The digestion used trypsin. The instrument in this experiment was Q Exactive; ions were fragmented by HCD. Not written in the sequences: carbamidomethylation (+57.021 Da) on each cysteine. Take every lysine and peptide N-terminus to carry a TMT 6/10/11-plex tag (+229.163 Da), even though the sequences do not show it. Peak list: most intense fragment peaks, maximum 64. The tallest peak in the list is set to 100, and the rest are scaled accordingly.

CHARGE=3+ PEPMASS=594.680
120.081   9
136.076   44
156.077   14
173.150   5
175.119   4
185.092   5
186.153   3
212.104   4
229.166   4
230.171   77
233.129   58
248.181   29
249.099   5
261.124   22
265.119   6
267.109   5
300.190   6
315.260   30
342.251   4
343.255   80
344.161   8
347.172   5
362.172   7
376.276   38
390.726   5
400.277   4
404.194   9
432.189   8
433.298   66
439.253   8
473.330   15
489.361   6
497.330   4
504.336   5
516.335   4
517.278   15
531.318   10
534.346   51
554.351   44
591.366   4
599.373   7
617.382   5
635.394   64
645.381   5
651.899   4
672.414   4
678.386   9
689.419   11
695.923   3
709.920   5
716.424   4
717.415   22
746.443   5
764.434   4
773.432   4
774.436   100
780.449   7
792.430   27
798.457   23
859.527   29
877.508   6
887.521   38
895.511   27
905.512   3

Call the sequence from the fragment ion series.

The neutral mass calculated from the precursor m/z 594.680 and charge 3+ is 1781.018 Da.

Start at 19.018 (water plus a proton) and follow the y series from the C-terminus:
y1 376.276: +357.258 = K(+229.16)
y2 433.298: +57.022 = G
y3 534.346: +101.048 = T
y4 635.394: +101.048 = T
y5 798.457: +163.063 = Y
y6 895.511: +97.054 = P
Intact peptide (MH+) less the final y ion: 886.51 = a stretch of undetermined residues

Stepping through the b ions from the N-terminus, beginning from a proton (1.007):
b1 343.255: +342.248 = L/I with the terminal +229.16
b3 497.330: +154.075 = a gap that could be G + P
b4 554.351: +57.021 = G
b5 717.415: +163.064 = Y
b6 774.436: +57.021 = G
b7 887.521: +113.085 = L/I

These steps get as far as L<gap 154.075>GYGLPYTTGK, leaving the gaps open. Mass does not tell L from I, so L stands for either.

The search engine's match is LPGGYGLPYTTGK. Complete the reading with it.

154.075: PG, 154.074 by calculation
Calculated mass 1781.013 Da; observed 1781.018 Da.

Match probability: 0.99
Assignments: 774.436 b6, 343.255 b1, 230.171 intact tag, 433.298 y2, 635.394 y4, 233.129 internal-PY-CO, 534.346 y3, 554.351 b4, 136.076 Imm-Y, 887.521 b7, 376.276 y1, 315.260 a1, 859.527 a7, 895.511 y6, 798.457 y5, 261.124 internal-PY, 717.415 b5, 689.419 a5, 432.189 internal-PGGYG, 439.253 y6-H2O++, 344.161 internal-PYT-H2O, 362.172 internal-PYT, 780.449 y5-H2O, 265.119 internal-YT, 877.508 y6-H2O, 617.382 y4-H2O, 390.726 y5-H2O++, 746.443 a6, 497.330 b3, 212.104 internal-PGG, 516.335 y3-H2O